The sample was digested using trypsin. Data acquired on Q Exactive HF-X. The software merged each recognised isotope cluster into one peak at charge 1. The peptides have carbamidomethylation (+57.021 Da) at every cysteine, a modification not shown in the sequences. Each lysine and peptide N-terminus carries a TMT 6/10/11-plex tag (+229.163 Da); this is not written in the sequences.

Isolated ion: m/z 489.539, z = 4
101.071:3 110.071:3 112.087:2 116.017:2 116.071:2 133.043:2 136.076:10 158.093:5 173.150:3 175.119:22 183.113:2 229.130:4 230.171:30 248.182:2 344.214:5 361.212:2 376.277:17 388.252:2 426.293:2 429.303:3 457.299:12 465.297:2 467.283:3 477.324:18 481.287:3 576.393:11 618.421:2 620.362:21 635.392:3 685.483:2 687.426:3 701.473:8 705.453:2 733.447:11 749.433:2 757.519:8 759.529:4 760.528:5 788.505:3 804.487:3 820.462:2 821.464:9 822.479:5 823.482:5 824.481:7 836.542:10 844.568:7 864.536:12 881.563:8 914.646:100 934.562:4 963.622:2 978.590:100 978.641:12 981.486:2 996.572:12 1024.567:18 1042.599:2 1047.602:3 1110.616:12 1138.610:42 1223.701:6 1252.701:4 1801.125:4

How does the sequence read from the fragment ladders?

For the precursor at m/z 489.539 in charge state 4+, the neutral mass is 1954.127 Da.

In the y series, reading runs from the C-terminus and begins at water plus a proton (19.018):
y1 376.277: +357.259 = K(+229.16)
y2 477.324: +101.047 = T
y3 576.393: +99.069 = V
The whole peptide (MH+) lies 1378.74 above the last y ion, matching an unresolved gap

Start at 1.007 (a proton) and follow the b series from the N-terminus:
b2 701.473: +700.466 = possibly K(+229.16) + N, after taking off the terminal +229.16
b3 864.536: +163.063 = Y
b4 1024.567: +160.031 = C(+57.02)
b5 1138.610: +114.043 = N

The complement of y 576.393 lies 241.14 from b 1138.610: possibly L/I + Q

Sequence with mass gaps: <gap 700.466>YCN<gap 241.14>VTK.

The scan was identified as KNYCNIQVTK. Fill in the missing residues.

700.466 = (+229.16)-K(+229.16)N (calculated 700.464)
241.14 = IQ (calculated 241.143)
The whole peptide comes to 1954.128 Da, against 1954.127 measured.

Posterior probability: 98%
Peak labels: 376.277 y1; 477.324 y2; 576.393 y3; 701.473 b2; 864.536 b3; 1024.567 b4; 1138.610 b5; 687.426 y4-NH3; 344.214 y4-NH3(2+); 836.542 a3; 996.572 a4; 1110.616 a5; 101.071 Imm-Q; 133.043 Imm-C(cam); 136.076 Imm-Y; 230.171 intact tag